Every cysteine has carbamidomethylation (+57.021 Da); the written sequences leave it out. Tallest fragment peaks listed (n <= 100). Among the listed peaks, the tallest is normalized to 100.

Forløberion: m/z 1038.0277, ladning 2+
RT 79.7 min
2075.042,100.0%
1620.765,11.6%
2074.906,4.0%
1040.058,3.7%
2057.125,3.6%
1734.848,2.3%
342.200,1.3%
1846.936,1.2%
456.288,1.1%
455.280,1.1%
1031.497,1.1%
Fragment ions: y9 at 1031.497 | y14 at 1620.765 | y16 +IL at 1846.936 | b3 +DII at 342.200 | b4 +L at 455.280 | parent at 2075.042
Hits:
* DIILPTYDITHSSLEAMR (confidence 0.60)

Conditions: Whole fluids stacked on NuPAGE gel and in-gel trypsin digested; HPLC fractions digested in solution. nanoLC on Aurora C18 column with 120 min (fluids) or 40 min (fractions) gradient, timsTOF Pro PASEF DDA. The digesting enzyme was trypsin. Spectra from timsTOF Pro.